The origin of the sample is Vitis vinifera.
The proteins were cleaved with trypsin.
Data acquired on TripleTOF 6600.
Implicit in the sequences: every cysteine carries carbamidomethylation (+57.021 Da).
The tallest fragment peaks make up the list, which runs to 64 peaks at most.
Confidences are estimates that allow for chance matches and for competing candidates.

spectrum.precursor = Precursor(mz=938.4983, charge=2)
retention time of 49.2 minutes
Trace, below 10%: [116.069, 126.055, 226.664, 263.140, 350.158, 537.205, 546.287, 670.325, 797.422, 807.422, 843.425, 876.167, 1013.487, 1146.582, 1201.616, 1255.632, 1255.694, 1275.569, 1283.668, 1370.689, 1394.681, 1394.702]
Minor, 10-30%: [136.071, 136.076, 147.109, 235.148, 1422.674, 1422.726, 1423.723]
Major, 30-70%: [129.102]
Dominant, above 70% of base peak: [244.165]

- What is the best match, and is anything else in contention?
  VYSPVESIRDEFPIPK
P(correct): 99%
Close rivals: none

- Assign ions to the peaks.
  m/z 129.102: y1-H2O
m/z 136.076: imm(Y)
m/z 147.109: y1
m/z 235.148: a2
m/z 244.165: y2
m/z 263.140: b2
m/z 350.158: b3
m/z 546.287: b5
m/z 807.422: y14(2+)
m/z 1146.582: b10
m/z 1201.616: y10
m/z 1275.569: b11
m/z 1394.681: a12
m/z 1422.674: b12

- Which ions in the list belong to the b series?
  b2, b3, b5, b10, b11 and b12.